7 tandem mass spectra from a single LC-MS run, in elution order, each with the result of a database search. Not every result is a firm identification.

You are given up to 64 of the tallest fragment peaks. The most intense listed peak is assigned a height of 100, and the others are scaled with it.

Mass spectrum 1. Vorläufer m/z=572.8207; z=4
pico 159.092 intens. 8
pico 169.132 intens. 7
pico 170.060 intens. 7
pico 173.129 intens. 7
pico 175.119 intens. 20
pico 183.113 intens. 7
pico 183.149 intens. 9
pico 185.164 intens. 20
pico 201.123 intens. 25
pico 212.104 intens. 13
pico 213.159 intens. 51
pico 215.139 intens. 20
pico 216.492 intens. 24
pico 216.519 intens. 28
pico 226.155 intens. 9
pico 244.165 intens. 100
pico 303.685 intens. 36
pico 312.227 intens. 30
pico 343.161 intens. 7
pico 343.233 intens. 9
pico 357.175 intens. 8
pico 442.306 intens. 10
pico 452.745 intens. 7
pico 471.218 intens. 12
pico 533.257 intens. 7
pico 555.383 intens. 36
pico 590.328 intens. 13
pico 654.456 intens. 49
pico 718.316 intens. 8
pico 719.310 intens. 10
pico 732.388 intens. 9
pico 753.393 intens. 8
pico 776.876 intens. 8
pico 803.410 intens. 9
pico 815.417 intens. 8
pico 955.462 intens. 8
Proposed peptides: {"ANKYLYSNPTASNPLVLVVPK": 0.90}
Formula: C106H170N26O30 | Share of listed intensity explained: 44% | Precursor neutral mass: 2287.254 Da
Annotation:
pico 159.092 intens. 8 "?"
pico 169.132 intens. 7 "?"
pico 170.060 intens. 7 "?"
pico 173.129 intens. 7 "?"
pico 175.119 intens. 20 "?"
pico 183.113 intens. 7 "?"
pico 183.149 intens. 9 "?"
pico 185.164 intens. 20 "?"
pico 201.123 intens. 25 "?"
pico 212.104 intens. 13 "?"
pico 213.159 intens. 51 "?"
pico 215.139 intens. 20 "?"
pico 216.492 intens. 24 "?"
pico 216.519 intens. 28 "?"
pico 226.155 intens. 9 "y2-H2O"
pico 244.165 intens. 100 "y2"
pico 303.685 intens. 36 "?"
pico 312.227 intens. 30 "internal VLV"
pico 343.161 intens. 7 "?"
pico 343.233 intens. 9 "y3"
pico 357.175 intens. 8 "internal PTAS"
pico 442.306 intens. 10 "y4"
pico 452.745 intens. 7 "?"
pico 471.218 intens. 12 "internal PTASN"
pico 533.257 intens. 7 "?"
pico 555.383 intens. 36 "y5"
pico 590.328 intens. 13 "b5"
pico 654.456 intens. 49 "y6"
pico 718.316 intens. 8 "?"
pico 719.310 intens. 10 "?"
pico 732.388 intens. 9 "?"
pico 753.393 intens. 8 "b6"
pico 776.876 intens. 8 "?"
pico 803.410 intens. 9 "?"
pico 815.417 intens. 8 "?"
pico 955.462 intens. 8 "?"

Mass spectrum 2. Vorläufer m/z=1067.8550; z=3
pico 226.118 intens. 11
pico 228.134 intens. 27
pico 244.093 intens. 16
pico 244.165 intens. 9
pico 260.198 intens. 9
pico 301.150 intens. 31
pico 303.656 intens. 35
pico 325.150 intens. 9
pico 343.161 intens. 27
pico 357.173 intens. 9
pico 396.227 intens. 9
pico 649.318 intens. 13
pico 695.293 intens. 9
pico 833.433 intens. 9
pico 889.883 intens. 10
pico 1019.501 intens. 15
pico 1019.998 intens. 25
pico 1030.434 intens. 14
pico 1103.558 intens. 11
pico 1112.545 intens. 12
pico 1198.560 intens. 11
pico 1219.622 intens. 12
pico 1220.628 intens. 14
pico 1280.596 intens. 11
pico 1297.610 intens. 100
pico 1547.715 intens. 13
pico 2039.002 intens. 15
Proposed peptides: {"VGSSFLYSKNDPFLVSYPGLSTFSSNMEK": 0.60}
Precursor neutral mass: 3200.543 Da
Annotation:
pico 226.118 intens. 11 "b3-H2O"
pico 228.134 intens. 27 "?"
pico 244.093 intens. 16 "?"
pico 244.165 intens. 9 "?"
pico 260.198 intens. 9 "?"
pico 301.150 intens. 31 "?"
pico 303.656 intens. 35 "?"
pico 325.150 intens. 9 "?"
pico 343.161 intens. 27 "?"
pico 357.173 intens. 9 "?"
pico 396.227 intens. 9 "?"
pico 649.318 intens. 13 "y12²⁺"
pico 695.293 intens. 9 "y6"
pico 833.433 intens. 9 "?"
pico 889.883 intens. 10 "?"
pico 1019.501 intens. 15 "?"
pico 1019.998 intens. 25 "?"
pico 1030.434 intens. 14 "y9"
pico 1103.558 intens. 11 "?"
pico 1112.545 intens. 12 "?"
pico 1198.560 intens. 11 "b11"
pico 1219.622 intens. 12 "?"
pico 1220.628 intens. 14 "?"
pico 1280.596 intens. 11 "y12-NH3"
pico 1297.610 intens. 100 "y12"
pico 1547.715 intens. 13 "y14"
pico 2039.002 intens. 15 "?"

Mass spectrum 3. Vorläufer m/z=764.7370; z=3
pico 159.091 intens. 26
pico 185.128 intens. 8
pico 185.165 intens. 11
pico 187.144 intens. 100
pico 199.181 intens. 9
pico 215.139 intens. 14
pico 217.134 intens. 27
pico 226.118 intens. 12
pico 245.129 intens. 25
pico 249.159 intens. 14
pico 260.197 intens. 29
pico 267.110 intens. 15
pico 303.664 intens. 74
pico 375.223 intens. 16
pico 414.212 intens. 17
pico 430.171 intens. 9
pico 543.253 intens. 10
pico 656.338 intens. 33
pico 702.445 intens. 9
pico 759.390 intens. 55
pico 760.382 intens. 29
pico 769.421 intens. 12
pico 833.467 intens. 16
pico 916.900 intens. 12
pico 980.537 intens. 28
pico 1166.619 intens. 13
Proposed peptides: {"LYHELINKDWFMTLIDLK": 0.90}
Formula: C109H166N24O28S | Share of listed intensity explained: 37% | Precursor neutral mass: 2291.189 Da
Annotation:
pico 159.091 intens. 26 "imm W"
pico 185.128 intens. 8 "?"
pico 185.165 intens. 11 "?"
pico 187.144 intens. 100 "?"
pico 199.181 intens. 9 "?"
pico 215.139 intens. 14 "?"
pico 217.134 intens. 27 "?"
pico 226.118 intens. 12 "?"
pico 245.129 intens. 25 "?"
pico 249.159 intens. 14 "a2"
pico 260.197 intens. 29 "y2"
pico 267.110 intens. 15 "?"
pico 303.664 intens. 74 "?"
pico 375.223 intens. 16 "y3"
pico 414.212 intens. 17 "b3"
pico 430.171 intens. 9 "internal YHE"
pico 543.253 intens. 10 "b4"
pico 656.338 intens. 33 "b5"
pico 702.445 intens. 9 "y6"
pico 759.390 intens. 55 "?"
pico 760.382 intens. 29 "?"
pico 769.421 intens. 12 "b6"
pico 833.467 intens. 16 "y7"
pico 916.900 intens. 12 "?"
pico 980.537 intens. 28 "y8"
pico 1166.619 intens. 13 "y9"

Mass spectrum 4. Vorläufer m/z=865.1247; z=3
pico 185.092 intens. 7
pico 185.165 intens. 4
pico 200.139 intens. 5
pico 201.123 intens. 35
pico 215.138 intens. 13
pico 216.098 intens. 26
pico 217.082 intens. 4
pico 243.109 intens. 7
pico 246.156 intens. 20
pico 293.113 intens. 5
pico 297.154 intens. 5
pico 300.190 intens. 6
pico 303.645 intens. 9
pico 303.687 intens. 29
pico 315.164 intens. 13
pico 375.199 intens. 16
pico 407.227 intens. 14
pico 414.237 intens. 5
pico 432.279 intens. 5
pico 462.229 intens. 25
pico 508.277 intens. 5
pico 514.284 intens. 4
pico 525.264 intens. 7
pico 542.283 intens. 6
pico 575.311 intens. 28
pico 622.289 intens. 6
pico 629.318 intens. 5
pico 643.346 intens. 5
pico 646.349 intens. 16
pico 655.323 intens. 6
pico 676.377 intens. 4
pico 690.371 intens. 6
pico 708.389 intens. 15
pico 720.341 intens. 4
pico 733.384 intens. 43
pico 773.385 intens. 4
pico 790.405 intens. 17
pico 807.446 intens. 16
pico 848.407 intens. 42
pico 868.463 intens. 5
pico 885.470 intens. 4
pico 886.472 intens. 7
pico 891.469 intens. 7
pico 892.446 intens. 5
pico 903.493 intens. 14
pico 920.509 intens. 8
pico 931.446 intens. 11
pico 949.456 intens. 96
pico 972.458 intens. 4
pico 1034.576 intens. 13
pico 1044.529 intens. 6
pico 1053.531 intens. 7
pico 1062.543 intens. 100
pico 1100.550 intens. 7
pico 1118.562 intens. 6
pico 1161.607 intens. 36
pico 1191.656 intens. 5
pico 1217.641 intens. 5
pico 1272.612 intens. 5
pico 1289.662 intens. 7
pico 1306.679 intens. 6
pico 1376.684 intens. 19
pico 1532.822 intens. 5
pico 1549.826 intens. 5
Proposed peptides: {"SLVNQFTLSQVSQVITDSAISEAR": 0.99}
Formula: C111H185N31O40 | Share of listed intensity explained: 73% | Precursor neutral mass: 2592.352 Da
Annotation:
pico 185.092 intens. 7 "?"
pico 185.165 intens. 4 "?"
pico 200.139 intens. 5 "?"
pico 201.123 intens. 35 "b2"
pico 215.138 intens. 13 "internal TL"
pico 216.098 intens. 26 "internal SQ"
pico 217.082 intens. 4 "internal TD"
pico 243.109 intens. 7 "internal NQ"
pico 246.156 intens. 20 "y2"
pico 293.113 intens. 5 "?"
pico 297.154 intens. 5 "?"
pico 300.190 intens. 6 "b3"
pico 303.645 intens. 9 "?"
pico 303.687 intens. 29 "?"
pico 315.164 intens. 13 "y6-NH3²⁺"
pico 375.199 intens. 16 "y3"
pico 407.227 intens. 14 "?"
pico 414.237 intens. 5 "b4"
pico 432.279 intens. 5 "?"
pico 462.229 intens. 25 "y4"
pico 508.277 intens. 5 "?"
pico 514.284 intens. 4 "?"
pico 525.264 intens. 7 "b5-NH3"
pico 542.283 intens. 6 "b5"
pico 575.311 intens. 28 "y5"
pico 622.289 intens. 6 "?"
pico 629.318 intens. 5 "y6-NH3"
pico 643.346 intens. 5 "?"
pico 646.349 intens. 16 "y6"
pico 655.323 intens. 6 "?"
pico 676.377 intens. 4 "?"
pico 690.371 intens. 6 "?"
pico 708.389 intens. 15 "?"
pico 720.341 intens. 4 "?"
pico 733.384 intens. 43 "y7"
pico 773.385 intens. 4 "b7-NH3"
pico 790.405 intens. 17 "b7"
pico 807.446 intens. 16 "?"
pico 848.407 intens. 42 "y8"
pico 868.463 intens. 5 "?"
pico 885.470 intens. 4 "b8-H2O"
pico 886.472 intens. 7 "b8-NH3"
pico 891.469 intens. 7 "?"
pico 892.446 intens. 5 "?"
pico 903.493 intens. 14 "b8"
pico 920.509 intens. 8 "?"
pico 931.446 intens. 11 "y9-H2O"
pico 949.456 intens. 96 "y9"
pico 972.458 intens. 4 "?"
pico 1034.576 intens. 13 "?"
pico 1044.529 intens. 6 "y10-H2O"
pico 1053.531 intens. 7 "?"
pico 1062.543 intens. 100 "y10"
pico 1100.550 intens. 7 "?"
pico 1118.562 intens. 6 "?"
pico 1161.607 intens. 36 "y11"
pico 1191.656 intens. 5 "?"
pico 1217.641 intens. 5 "b11"
pico 1272.612 intens. 5 "?"
pico 1289.662 intens. 7 "y12"
pico 1306.679 intens. 6 "?"
pico 1376.684 intens. 19 "y13"
pico 1532.822 intens. 5 "?"
pico 1549.826 intens. 5 "?"

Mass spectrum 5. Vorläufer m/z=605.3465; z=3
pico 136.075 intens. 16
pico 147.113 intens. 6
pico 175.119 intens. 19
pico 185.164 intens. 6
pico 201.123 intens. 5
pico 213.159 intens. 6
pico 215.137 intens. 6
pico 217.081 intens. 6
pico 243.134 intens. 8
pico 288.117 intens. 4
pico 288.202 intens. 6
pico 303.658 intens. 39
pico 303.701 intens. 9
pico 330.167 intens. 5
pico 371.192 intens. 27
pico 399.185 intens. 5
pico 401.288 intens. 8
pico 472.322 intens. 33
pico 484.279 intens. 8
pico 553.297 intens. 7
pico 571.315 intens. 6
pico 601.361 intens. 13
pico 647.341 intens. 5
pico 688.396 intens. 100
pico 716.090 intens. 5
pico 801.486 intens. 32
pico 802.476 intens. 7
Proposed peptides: {"IEQISITDLISEAIIR": 0.99}
Formula: C80H140N20O27 | Share of listed intensity explained: 74% | Precursor neutral mass: 1813.018 Da
Annotation:
pico 136.075 intens. 16 "?"
pico 147.113 intens. 6 "?"
pico 175.119 intens. 19 "y1"
pico 185.164 intens. 6 "?"
pico 201.123 intens. 5 "internal IS"
pico 213.159 intens. 6 "?"
pico 215.137 intens. 6 "a2"
pico 217.081 intens. 6 "internal TD"
pico 243.134 intens. 8 "b2"
pico 288.117 intens. 4 "internal SEA"
pico 288.202 intens. 6 "y2"
pico 303.658 intens. 39 "?"
pico 303.701 intens. 9 "?"
pico 330.167 intens. 5 "internal ITD"
pico 371.192 intens. 27 "b3"
pico 399.185 intens. 5 "?"
pico 401.288 intens. 8 "y3"
pico 472.322 intens. 33 "y4"
pico 484.279 intens. 8 "b4"
pico 553.297 intens. 7 "b5-H2O"
pico 571.315 intens. 6 "b5"
pico 601.361 intens. 13 "y5"
pico 647.341 intens. 5 "?"
pico 688.396 intens. 100 "y6"
pico 716.090 intens. 5 "?"
pico 801.486 intens. 32 "y7"
pico 802.476 intens. 7 "?"

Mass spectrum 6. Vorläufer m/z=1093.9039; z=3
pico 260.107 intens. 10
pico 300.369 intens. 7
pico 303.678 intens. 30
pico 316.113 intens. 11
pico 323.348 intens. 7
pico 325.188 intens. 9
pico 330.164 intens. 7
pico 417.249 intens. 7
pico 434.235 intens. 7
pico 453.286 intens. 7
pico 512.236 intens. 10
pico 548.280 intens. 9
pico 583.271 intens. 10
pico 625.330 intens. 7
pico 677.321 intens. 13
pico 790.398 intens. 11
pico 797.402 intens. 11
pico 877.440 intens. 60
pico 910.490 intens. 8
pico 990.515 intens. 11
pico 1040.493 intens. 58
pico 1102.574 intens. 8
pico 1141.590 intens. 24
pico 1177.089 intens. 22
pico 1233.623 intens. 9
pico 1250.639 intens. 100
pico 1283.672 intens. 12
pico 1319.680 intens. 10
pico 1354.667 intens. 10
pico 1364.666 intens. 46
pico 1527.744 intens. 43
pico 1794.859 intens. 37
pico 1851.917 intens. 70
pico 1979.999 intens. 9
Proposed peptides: {"LTLDEAATLAGMLKGPGIYNPLYSIENATSR": 0.90}
Formula: C145H235N37O47S | Share of listed intensity explained: 75% | Precursor neutral mass: 3278.690 Da
Annotation:
pico 260.107 intens. 10 "internal AGM"
pico 300.369 intens. 7 "?"
pico 303.678 intens. 30 "?"
pico 316.113 intens. 11 "internal DEA"
pico 323.348 intens. 7 "?"
pico 325.188 intens. 9 "internal NPL"
pico 330.164 intens. 7 "y6-H2O²⁺"
pico 417.249 intens. 7 "?"
pico 434.235 intens. 7 "y4"
pico 453.286 intens. 7 "?"
pico 512.236 intens. 10 "y9-NH3²⁺"
pico 548.280 intens. 9 "y5"
pico 583.271 intens. 10 "?"
pico 625.330 intens. 7 "b6-H2O"
pico 677.321 intens. 13 "y6"
pico 790.398 intens. 11 "y7"
pico 797.402 intens. 11 "b8-H2O"
pico 877.440 intens. 60 "y8"
pico 910.490 intens. 8 "b9-H2O"
pico 990.515 intens. 11 "y18²⁺"
pico 1040.493 intens. 58 "y9"
pico 1102.574 intens. 8 "?"
pico 1141.590 intens. 24 "?"
pico 1177.089 intens. 22 "?"
pico 1233.623 intens. 9 "y11-NH3"
pico 1250.639 intens. 100 "y11"
pico 1283.672 intens. 12 "y24²⁺"
pico 1319.680 intens. 10 "?"
pico 1354.667 intens. 10 "?"
pico 1364.666 intens. 46 "y12"
pico 1527.744 intens. 43 "y13"
pico 1794.859 intens. 37 "?"
pico 1851.917 intens. 70 "y17"
pico 1979.999 intens. 9 "y18"

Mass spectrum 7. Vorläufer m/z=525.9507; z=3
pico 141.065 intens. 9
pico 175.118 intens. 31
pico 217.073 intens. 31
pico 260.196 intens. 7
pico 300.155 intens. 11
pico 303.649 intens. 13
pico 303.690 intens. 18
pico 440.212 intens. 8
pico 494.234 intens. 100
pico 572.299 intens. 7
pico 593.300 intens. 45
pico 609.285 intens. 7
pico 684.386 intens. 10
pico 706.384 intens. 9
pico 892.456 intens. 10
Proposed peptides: {"ADLTGLLADLVGFDR": 0.90}
Formula: C70H114N18O23 | Share of listed intensity explained: 71% | Precursor neutral mass: 1574.830 Da
Annotation:
pico 141.065 intens. 9 "?"
pico 175.118 intens. 31 "y1"
pico 217.073 intens. 31 "?"
pico 260.196 intens. 7 "?"
pico 300.155 intens. 11 "b3"
pico 303.649 intens. 13 "?"
pico 303.690 intens. 18 "?"
pico 440.212 intens. 8 "b5-H2O"
pico 494.234 intens. 100 "y4"
pico 572.299 intens. 7 "?"
pico 593.300 intens. 45 "y5"
pico 609.285 intens. 7 "?"
pico 684.386 intens. 10 "b7"
pico 706.384 intens. 9 "y6"
pico 892.456 intens. 10 "y8"

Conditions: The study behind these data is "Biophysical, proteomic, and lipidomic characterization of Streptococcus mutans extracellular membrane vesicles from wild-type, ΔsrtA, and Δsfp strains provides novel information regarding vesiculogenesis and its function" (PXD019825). The biological source of the sample is Streptococcus mutans serotype C. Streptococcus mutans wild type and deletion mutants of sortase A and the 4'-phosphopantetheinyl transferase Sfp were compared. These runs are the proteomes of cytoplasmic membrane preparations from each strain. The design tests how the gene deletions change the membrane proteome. Sample conditions: material: cytoplasmic membrane; medium: Terleckyj defined medium; genotype: wild type. The sample was digested using trypsin. Instrument: Q Exactive HF.